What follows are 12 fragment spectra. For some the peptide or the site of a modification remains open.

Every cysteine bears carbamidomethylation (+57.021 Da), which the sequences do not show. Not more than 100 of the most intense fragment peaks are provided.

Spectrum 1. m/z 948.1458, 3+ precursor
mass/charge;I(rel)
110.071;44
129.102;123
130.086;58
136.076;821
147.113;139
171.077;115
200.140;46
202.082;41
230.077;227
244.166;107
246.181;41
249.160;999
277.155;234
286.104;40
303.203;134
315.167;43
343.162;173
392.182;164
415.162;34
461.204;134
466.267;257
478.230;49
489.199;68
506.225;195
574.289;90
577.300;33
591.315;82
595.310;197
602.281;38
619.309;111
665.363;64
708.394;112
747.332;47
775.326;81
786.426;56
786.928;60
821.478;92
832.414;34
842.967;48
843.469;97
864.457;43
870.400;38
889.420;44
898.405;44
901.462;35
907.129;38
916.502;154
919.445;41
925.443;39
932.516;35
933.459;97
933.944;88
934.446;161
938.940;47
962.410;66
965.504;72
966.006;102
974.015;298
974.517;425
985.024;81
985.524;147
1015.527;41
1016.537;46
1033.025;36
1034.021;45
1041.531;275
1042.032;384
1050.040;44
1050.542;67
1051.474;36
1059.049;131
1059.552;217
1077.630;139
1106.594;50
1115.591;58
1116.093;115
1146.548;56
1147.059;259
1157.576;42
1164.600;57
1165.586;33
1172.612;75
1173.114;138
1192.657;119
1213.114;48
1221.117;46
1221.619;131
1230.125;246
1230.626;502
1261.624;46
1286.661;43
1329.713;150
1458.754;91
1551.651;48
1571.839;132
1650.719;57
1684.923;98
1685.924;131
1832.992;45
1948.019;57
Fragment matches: 147.113 -> y(1), 246.181 -> y(2), 303.203 -> y(3), 466.267 -> y(4), 595.310 -> y(5), 708.394 -> y(6), 821.478 -> y(7), 1077.630 -> y(9), 1192.657 -> y(10), 1329.713 -> y(11), 665.363 -> y(11)^2, 1458.754 -> y(12), 1571.839 -> y(13), 786.426 -> y(13)^2, 1684.923 -> y(14), 842.967 -> y(14)^2, 916.502 -> y(15)^2, 974.015 -> y(16)^2, 129.102 -> y(1)-H2O, 130.086 -> y(1)-NH3, 577.300 -> y(5)-H2O, 932.516 -> y(8)-NH3, 965.504 -> y(16)-NH3^2, 315.167 -> int. NIS, 343.162 -> int. IDN, 110.071 -> immonium H, 136.076 -> immonium Y, 786.928 -> y(13)^2 13C, 843.469 -> y(14)^2 13C, 966.006 -> y(16)-NH3^2 13C, 974.517 -> y(16)^2 13C, 1685.924 -> y(14) 13C
Shortlist:
1) (ac)-YIDNISM(ox)DFILEHDKQLIEYGVK isolated at M+1 [strong]
PTMs: acetylation on the N-terminus and oxidation on M7

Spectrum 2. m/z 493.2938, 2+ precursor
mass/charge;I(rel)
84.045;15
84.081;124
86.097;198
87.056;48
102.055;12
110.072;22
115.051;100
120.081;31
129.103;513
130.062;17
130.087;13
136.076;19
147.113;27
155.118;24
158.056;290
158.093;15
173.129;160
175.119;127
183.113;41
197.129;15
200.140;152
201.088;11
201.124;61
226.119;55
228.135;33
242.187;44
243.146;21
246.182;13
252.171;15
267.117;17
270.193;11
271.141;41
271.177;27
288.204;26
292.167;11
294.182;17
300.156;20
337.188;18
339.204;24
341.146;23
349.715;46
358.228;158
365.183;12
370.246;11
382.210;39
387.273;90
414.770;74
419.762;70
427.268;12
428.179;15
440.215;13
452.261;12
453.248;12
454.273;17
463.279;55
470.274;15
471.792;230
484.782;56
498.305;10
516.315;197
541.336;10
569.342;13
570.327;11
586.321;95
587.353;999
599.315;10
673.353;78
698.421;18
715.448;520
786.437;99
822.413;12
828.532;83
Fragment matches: 175.119 -> y(1), 288.204 -> y(2), 387.273 -> y(3), 516.315 -> y(4), 587.353 -> y(5), 294.182 -> y(5)^2, 715.448 -> y(6), 358.228 -> y(6)^2, 828.532 -> y(7), 414.770 -> y(7)^2, 300.156 -> b(5)^2, 158.093 -> y(1)-NH3, 270.193 -> y(2)-H2O, 271.177 -> y(2)-NH3, 370.246 -> y(3)-NH3, 498.305 -> y(4)-H2O, 569.342 -> y(5)-H2O, 570.327 -> y(5)-NH3, 698.421 -> y(6)-NH3, 349.715 -> y(6)-NH3^2, 200.140 -> int. KA, 201.088 -> int. AE, 242.187 -> int. LK, 84.045 -> immonium E-H2O, 84.081 -> immonium K-NH3, 86.097 -> immonium L/I, 102.055 -> immonium E
Shortlist:
1) (ac)-N(deam)LKAEVIR [moderate]
2) (ac)-NLKAEVIR isolated at M+1 [very weak]

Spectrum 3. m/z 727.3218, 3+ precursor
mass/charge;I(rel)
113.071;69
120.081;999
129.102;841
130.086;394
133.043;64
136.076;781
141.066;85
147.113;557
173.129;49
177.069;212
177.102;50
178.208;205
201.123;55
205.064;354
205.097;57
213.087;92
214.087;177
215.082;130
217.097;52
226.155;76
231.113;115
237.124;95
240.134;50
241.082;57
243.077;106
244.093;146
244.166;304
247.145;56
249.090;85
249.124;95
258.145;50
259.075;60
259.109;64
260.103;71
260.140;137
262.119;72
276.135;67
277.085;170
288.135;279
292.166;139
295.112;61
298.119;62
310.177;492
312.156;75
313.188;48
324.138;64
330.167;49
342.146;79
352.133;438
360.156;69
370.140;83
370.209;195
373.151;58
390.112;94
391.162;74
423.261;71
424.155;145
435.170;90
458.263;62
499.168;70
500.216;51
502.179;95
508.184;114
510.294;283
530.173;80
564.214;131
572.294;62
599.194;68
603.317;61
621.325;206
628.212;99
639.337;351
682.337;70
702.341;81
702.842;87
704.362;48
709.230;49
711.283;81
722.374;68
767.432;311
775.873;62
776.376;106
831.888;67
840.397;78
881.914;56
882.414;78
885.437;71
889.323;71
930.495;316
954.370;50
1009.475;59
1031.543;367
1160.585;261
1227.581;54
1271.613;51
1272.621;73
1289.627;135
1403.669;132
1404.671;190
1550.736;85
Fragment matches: 147.113 -> y(1), 310.177 -> y(2), 423.261 -> y(3), 510.294 -> y(4), 639.337 -> y(5), 767.432 -> y(6), 930.495 -> y(7), 1031.543 -> y(8), 1160.585 -> y(9), 1289.627 -> y(10), 1403.669 -> y(11), 702.341 -> y(11)^2, 1550.736 -> y(12), 775.873 -> y(12)^2, 840.397 -> y(13)^2, 205.064 -> b(2), 352.133 -> b(3), 499.168 -> b(4), 628.212 -> b(5), 889.323 -> b(7), 129.102 -> y(1)-H2O, 130.086 -> y(1)-NH3, 292.166 -> y(2)-H2O, 621.325 -> y(5)-H2O, 1271.613 -> y(10)-H2O, 831.888 -> y(13)-NH3^2, 141.066 -> b(2)-CH4SO, 288.135 -> b(3)-CH4SO, 435.170 -> b(4)-CH4SO, 564.214 -> b(5)-CH4SO, 711.283 -> b(6)-CH4SO, 954.370 -> b(8)-CH4SO, 177.069 -> a(2), 324.138 -> a(3), 173.129 -> int. SL-CO, 177.102 -> int. GF-CO, 201.123 -> int. SL, 205.097 -> int. GF, 240.134 -> int. KE-H2O, 244.093 -> int. NE, 249.090 -> int. M(ox)E-CO, 258.145 -> int. KE, 259.075 -> int. M(ox)E-H2O, 262.119 -> int. FN, 277.085 -> int. M(ox)E, 295.112 -> int. FM(ox), 312.156 -> int. ESL-H2O, 330.167 -> int. ESL, 373.151 -> int. EFN-H2O, 391.162 -> int. EFN, 424.155 -> int. FM(ox)E, 458.263 -> int. KESL, 120.081 -> immonium F, 136.076 -> immonium Y, 702.842 -> y(11)^2 13C, 776.376 -> y(12)^2 13C, 1272.621 -> y(10)-H2O 13C, 1404.671 -> y(11) 13C
Shortlist:
1) M(ox)GFM(ox)EFNEETYKESLYK isolated at M+2 [very strong]
PTMs: oxidation on M1 and oxidation on M4

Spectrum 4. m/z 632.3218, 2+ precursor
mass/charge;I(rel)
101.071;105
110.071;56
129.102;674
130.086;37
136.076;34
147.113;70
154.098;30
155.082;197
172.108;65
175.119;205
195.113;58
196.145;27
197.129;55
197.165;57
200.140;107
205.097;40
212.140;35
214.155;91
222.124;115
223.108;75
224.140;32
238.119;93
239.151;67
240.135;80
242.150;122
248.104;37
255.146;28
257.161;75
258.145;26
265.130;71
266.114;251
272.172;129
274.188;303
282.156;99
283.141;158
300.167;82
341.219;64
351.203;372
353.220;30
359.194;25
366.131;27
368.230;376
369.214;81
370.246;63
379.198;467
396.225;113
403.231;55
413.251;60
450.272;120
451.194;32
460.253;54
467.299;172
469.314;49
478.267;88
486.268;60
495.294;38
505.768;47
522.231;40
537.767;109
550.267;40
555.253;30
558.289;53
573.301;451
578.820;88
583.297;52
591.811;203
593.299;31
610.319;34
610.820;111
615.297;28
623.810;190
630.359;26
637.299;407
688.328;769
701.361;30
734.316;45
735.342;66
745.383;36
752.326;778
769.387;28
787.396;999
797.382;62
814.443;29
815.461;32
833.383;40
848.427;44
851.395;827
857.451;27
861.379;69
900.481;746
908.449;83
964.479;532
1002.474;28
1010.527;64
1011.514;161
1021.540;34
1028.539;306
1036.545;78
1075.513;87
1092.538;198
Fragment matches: nothing assigned
Shortlist: no confident match

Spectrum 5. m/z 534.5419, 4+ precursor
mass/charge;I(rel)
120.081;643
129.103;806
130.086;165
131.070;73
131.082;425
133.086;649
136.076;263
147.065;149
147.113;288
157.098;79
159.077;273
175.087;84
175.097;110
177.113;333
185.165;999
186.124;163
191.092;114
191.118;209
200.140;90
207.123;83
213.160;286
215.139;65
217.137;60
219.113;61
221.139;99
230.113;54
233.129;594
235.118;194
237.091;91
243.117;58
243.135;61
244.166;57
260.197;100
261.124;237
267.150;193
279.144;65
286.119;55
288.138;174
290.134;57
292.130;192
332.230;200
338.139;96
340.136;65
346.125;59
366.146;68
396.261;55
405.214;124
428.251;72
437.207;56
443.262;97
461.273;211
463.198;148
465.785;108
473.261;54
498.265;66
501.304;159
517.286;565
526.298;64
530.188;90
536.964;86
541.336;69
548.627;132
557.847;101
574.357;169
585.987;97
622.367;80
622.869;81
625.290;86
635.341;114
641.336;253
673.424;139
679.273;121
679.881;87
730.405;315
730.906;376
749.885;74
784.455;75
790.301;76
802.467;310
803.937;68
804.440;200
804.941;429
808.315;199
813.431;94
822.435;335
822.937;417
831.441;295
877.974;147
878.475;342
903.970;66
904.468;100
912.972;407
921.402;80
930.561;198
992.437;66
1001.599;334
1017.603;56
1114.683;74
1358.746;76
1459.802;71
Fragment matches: 147.113 -> y(1), 332.230 -> y(3), 461.273 -> y(4), 574.357 -> y(5), 673.424 -> y(6), 802.467 -> y(7), 930.561 -> y(8), 465.785 -> y(8)^2, 1001.599 -> y(9), 501.304 -> y(9)^2, 1114.683 -> y(10), 557.847 -> y(10)^2, 622.367 -> y(11)^2, 1358.746 -> y(12), 679.881 -> y(12)^2, 1459.802 -> y(13), 730.405 -> y(13)^2, 831.441 -> y(14)^2, 912.972 -> y(15)^2, 641.336 -> y(16)^3, 213.160 -> b(2), 129.103 -> y(1)-H2O, 130.086 -> y(1)-NH3, 443.262 -> y(4)-H2O, 784.455 -> y(7)-H2O, 822.435 -> y(14)-H2O^2, 903.970 -> y(15)-H2O^2, 904.468 -> y(15)-NH3^2, 185.165 -> a(2), 346.125 -> int. TDE, 428.251 -> int. AKEV, 463.198 -> int. PYW(ox), 679.273 -> int. PYW(ox)TD, 808.315 -> int. PYW(ox)TDE, 136.076 -> immonium Y, 622.869 -> y(11)^2 13C, 730.906 -> y(13)^2 13C, 822.937 -> y(14)-H2O^2 13C
Shortlist:
1) VIPYW(ox)TDEIAKEVLEGKK isolated at M+1 [very strong]
PTMs: oxidation on W5

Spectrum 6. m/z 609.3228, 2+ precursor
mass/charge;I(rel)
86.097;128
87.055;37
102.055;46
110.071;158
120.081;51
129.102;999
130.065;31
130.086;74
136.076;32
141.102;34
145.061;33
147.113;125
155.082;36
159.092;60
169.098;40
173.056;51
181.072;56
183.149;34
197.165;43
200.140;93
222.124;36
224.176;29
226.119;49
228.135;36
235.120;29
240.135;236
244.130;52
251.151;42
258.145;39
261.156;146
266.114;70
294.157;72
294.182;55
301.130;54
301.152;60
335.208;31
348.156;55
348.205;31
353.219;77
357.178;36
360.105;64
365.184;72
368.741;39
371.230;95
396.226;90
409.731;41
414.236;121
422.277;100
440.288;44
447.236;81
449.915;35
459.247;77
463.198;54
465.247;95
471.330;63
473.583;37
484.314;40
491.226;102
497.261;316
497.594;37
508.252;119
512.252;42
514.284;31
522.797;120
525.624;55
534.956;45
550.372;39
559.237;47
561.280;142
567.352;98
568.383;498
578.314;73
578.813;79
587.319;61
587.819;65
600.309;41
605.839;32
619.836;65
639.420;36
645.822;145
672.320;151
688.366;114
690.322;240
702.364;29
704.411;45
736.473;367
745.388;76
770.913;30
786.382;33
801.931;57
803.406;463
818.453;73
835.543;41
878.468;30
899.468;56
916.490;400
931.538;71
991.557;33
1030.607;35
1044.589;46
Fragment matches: 147.113 -> y(1), 261.156 -> y(2), 447.236 -> y(3), 561.280 -> y(4), 690.322 -> y(5), 803.406 -> y(6), 916.490 -> y(7), 1044.589 -> y(8), 522.797 -> y(8)^2, 129.102 -> y(1)-H2O, 130.086 -> y(1)-NH3, 244.130 -> y(2)-NH3, 786.382 -> y(6)-NH3, 899.468 -> y(7)-NH3, 514.284 -> y(8)-NH3^2, 357.178 -> int. LEN, 484.314 -> int. KLLE, 86.097 -> immonium L/I, 87.055 -> immonium N, 102.055 -> immonium E, 159.092 -> immonium W
Shortlist:
1) (ac)-EKLLENWNK isolated at M+2 [strong]
PTMs: acetylation on the N-terminus

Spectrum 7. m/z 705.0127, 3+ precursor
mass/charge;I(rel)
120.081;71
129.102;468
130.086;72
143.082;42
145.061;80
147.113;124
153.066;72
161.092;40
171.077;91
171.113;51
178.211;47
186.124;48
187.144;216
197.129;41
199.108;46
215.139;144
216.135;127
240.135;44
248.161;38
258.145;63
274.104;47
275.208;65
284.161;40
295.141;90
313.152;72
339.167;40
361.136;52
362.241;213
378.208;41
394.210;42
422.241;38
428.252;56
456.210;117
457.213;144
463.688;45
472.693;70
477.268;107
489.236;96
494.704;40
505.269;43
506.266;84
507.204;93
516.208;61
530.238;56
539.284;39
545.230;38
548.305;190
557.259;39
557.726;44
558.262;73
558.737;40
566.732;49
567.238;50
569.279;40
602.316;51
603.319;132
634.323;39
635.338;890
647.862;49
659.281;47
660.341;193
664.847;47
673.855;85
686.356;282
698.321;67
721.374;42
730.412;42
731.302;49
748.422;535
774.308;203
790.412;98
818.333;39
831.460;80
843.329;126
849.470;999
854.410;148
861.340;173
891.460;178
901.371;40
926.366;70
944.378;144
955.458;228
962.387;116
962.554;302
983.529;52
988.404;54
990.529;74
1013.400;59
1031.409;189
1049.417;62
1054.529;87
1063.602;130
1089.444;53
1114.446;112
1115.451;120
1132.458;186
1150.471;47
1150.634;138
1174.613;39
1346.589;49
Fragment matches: 147.113 -> y(1), 275.208 -> y(2), 362.241 -> y(3), 477.268 -> y(4), 548.305 -> y(5), 635.338 -> y(6), 748.422 -> y(7), 849.470 -> y(8), 962.554 -> y(9), 1063.602 -> y(10), 1150.634 -> y(11), 129.102 -> y(1)-H2O, 130.086 -> y(1)-NH3, 730.412 -> y(7)-H2O, 831.460 -> y(8)-H2O, 567.238 -> b(10)-H2O^2, 274.104 -> int. SAD, 361.136 -> int. SADS
Shortlist:
1) (ac)-TGKW(ox)EDSTSTLTISADSKK [very strong]
PTMs: acetylation on the N-terminus and oxidation on W4

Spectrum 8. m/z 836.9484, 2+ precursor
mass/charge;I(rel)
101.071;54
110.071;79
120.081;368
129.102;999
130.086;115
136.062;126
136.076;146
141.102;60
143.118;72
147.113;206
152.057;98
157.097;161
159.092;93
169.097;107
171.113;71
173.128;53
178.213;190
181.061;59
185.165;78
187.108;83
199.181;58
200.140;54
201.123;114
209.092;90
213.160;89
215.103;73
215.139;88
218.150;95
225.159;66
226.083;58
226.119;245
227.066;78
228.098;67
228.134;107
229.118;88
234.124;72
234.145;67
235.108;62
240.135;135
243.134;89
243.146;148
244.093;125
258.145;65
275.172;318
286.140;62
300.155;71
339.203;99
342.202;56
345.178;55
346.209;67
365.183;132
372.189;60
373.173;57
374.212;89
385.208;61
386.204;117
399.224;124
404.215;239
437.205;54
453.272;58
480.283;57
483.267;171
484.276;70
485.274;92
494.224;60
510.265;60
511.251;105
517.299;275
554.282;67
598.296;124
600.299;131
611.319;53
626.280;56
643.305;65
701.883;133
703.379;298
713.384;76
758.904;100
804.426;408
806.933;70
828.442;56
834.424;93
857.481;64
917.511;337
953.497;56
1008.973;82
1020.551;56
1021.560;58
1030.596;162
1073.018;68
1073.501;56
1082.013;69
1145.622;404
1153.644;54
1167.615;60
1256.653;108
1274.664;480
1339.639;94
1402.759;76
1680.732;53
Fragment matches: 147.113 -> y(1), 218.150 -> y(2), 275.172 -> y(3), 404.215 -> y(4), 517.299 -> y(5), 703.379 -> y(6), 804.426 -> y(7), 917.511 -> y(8), 1030.596 -> y(9), 1145.622 -> y(10), 1274.664 -> y(11), 1402.759 -> y(12), 701.883 -> y(12)^2, 399.224 -> b(3), 129.102 -> y(1)-H2O, 130.086 -> y(1)-NH3, 200.140 -> y(2)-H2O, 201.123 -> y(2)-NH3, 258.145 -> y(3)-NH3, 386.204 -> y(4)-H2O, 1256.653 -> y(11)-H2O, 243.134 -> a(2), 300.155 -> int. LEG, 342.202 -> int. DIL, 373.173 -> int. N(deam)KE, 159.092 -> immonium W
Shortlist:
1) (ac)-LN(deam)KEDILTWLEGAK [very strong]
PTMs: acetylation on the N-terminus and deamidation on N2

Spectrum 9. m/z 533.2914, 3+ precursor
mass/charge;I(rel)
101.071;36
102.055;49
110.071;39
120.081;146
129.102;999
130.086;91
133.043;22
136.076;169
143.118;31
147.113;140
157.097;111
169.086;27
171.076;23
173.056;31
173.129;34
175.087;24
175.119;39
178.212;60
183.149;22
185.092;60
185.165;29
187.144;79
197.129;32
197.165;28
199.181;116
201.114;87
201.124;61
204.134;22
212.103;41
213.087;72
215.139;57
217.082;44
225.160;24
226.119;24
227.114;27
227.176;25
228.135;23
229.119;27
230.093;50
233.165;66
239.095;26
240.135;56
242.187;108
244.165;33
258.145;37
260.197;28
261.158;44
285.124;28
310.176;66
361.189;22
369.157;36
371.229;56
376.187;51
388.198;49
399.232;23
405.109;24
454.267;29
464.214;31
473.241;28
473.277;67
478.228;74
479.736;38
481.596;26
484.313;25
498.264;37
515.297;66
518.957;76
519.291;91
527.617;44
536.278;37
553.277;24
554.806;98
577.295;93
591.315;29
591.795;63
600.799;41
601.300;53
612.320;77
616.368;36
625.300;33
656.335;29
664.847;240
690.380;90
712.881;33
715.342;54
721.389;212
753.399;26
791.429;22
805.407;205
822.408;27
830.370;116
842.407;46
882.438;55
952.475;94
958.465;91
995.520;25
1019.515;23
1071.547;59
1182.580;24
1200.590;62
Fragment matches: 147.113 -> y(1), 310.176 -> y(2), 473.241 -> y(3), 601.300 -> y(4), 715.342 -> y(5), 830.370 -> y(6), 958.465 -> y(7), 479.736 -> y(7)^2, 1071.547 -> y(8), 536.278 -> y(8)^2, 1200.590 -> y(9), 600.799 -> y(9)^2, 664.847 -> y(10)^2, 721.389 -> y(11)^2, 129.102 -> y(1)-H2O, 130.086 -> y(1)-NH3, 1182.580 -> y(9)-H2O, 591.795 -> y(9)-H2O^2, 656.335 -> y(10)-NH3^2, 712.881 -> y(11)-NH3^2, 371.229 -> int. LKE, 484.313 -> int. LKEI, 101.071 -> immonium Q, 102.055 -> immonium E, 136.076 -> immonium Y
Shortlist:
1) (ac)-ILKEIKDNQYYK isolated at M+1 [very strong]
PTMs: acetylation on the N-terminus

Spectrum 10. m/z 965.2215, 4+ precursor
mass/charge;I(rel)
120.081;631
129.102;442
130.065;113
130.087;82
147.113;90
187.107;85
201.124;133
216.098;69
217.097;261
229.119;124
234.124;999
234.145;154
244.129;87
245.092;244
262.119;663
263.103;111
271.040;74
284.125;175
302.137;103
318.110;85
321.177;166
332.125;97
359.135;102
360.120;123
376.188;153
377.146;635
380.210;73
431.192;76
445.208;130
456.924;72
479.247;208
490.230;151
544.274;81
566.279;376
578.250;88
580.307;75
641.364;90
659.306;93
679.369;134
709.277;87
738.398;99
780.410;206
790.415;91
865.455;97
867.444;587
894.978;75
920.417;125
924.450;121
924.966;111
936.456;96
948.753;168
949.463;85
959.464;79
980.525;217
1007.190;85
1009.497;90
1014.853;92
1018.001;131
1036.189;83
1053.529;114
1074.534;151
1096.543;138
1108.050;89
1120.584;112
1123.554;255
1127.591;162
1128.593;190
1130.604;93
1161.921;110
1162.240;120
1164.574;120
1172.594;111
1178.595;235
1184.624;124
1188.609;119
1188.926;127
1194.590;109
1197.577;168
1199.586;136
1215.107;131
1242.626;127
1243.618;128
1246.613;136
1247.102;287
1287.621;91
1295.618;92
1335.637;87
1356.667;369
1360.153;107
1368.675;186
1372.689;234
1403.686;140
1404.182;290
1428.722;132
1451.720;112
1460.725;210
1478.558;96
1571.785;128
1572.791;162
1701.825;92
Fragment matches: 147.113 -> y(1), 234.145 -> y(2), 321.177 -> y(3), 479.247 -> y(5), 566.279 -> y(6), 679.369 -> y(7), 780.410 -> y(8), 867.444 -> y(9), 980.525 -> y(10), 1127.591 -> y(11), 1242.626 -> y(12), 1356.667 -> y(13), 1571.785 -> y(15), 924.450 -> y(17)^2, 1246.613 -> y(23)^2, 1403.686 -> y(26)^2, 936.456 -> y(34)^4, 262.119 -> b(2), 377.146 -> b(3), 490.230 -> b(4), 129.102 -> y(1)-H2O, 130.087 -> y(1)-NH3, 1451.720 -> y(27)-NH3^2, 245.092 -> b(2)-NH3, 359.135 -> b(3)-H2O, 360.120 -> b(3)-NH3, 920.417 -> b(8)-H2O, 234.124 -> a(2), 187.107 -> int. SV, 201.124 -> int. IS, 229.119 -> int. DL, 244.129 -> int. DK, 263.103 -> int. FD, 284.125 -> int. DSV-H2O, 302.137 -> int. DSV, 376.188 -> int. FDL, 445.208 -> int. SKND, 120.081 -> immonium F, 924.966 -> y(17)^2 13C, 1128.593 -> y(11) 13C, 1243.618 -> y(12) 13C, 1247.102 -> y(23)^2 13C, 1404.182 -> y(26)^2 13C, 1572.791 -> y(15) 13C
Shortlist:
1) NFDLFDSVIADKVNVM(ox)GQFESKNDFISTLSSASSK isolated at M+1 [weak]
2) NFDLFDSVIADKVN(deam)VM(ox)GQFESKNDFISTLSSASSK [weak]

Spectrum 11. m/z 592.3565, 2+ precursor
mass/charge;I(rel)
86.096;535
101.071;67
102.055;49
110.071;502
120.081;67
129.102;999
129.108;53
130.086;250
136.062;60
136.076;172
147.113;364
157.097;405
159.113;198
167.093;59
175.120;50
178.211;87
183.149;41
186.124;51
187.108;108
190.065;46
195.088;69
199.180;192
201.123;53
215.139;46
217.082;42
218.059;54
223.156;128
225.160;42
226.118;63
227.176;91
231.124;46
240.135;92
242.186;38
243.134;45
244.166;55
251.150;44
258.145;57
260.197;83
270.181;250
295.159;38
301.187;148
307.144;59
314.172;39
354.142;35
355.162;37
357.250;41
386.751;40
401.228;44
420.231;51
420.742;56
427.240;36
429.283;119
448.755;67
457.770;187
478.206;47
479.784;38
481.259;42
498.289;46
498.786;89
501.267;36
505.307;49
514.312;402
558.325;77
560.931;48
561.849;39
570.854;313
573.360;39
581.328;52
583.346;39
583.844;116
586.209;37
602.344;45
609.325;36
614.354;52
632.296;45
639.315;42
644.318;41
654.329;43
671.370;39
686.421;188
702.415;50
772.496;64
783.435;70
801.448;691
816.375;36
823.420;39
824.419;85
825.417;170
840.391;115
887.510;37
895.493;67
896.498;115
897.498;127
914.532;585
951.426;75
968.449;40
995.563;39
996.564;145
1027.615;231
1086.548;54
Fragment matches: 147.113 -> y(1), 244.166 -> y(2), 301.187 -> y(3), 429.283 -> y(4), 558.325 -> y(5), 686.421 -> y(6), 801.448 -> y(7), 401.228 -> y(7)^2, 914.532 -> y(8), 457.770 -> y(8)^2, 1027.615 -> y(9), 514.312 -> y(9)^2, 129.102 -> y(1)-H2O, 130.086 -> y(1)-NH3, 783.435 -> y(7)-H2O, 897.498 -> y(8)-NH3, 505.307 -> y(9)-H2O^2, 583.346 -> parent-NH3^2, 501.267 -> int. DKEK, 86.096 -> immonium L/I, 102.055 -> immonium E, 583.844 -> parent-NH3^2 13C
Shortlist:
1) (ac)-ILIDKEKGPK isolated at M+1 [strong]
PTMs: acetylation on the N-terminus

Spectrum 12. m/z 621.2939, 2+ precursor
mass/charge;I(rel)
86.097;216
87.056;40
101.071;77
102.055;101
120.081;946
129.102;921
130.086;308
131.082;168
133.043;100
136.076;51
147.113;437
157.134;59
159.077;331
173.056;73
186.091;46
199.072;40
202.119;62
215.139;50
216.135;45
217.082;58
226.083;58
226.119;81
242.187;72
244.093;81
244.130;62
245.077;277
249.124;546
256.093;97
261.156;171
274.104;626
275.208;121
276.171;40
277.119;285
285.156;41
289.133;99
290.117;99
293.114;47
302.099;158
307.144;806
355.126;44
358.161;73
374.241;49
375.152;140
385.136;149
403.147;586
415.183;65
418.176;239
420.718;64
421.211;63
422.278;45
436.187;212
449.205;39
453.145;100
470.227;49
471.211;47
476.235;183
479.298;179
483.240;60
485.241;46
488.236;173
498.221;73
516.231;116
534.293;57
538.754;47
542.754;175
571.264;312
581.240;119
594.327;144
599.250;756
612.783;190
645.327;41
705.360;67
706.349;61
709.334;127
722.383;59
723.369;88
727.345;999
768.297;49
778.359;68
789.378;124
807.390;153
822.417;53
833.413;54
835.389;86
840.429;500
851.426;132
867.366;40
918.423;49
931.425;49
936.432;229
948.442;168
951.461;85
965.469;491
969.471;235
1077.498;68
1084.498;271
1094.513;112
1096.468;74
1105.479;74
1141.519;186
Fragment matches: 147.113 -> y(1), 275.208 -> y(2), 422.278 -> y(3), 479.298 -> y(4), 594.327 -> y(5), 722.383 -> y(6), 851.426 -> y(7), 965.469 -> y(8), 483.240 -> y(8)^2, 1094.513 -> y(9), 277.119 -> b(2), 129.102 -> y(1)-H2O, 130.086 -> y(1)-NH3, 705.360 -> y(6)-NH3, 833.413 -> y(7)-H2O, 948.442 -> y(8)-NH3, 538.754 -> y(9)-H2O^2, 249.124 -> a(2), 612.783 -> parent-NH3^2, 87.056 -> immonium N, 101.071 -> immonium Q, 102.055 -> immonium E, 120.081 -> immonium F
Shortlist:
1) FENQ(deam)QDGFKK [weak]
2) FENQQ(deam)DGFKK [very weak]
3) FEN(deam)QQDGFKK [very weak]

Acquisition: Taxon: Borreliella burgdorferi. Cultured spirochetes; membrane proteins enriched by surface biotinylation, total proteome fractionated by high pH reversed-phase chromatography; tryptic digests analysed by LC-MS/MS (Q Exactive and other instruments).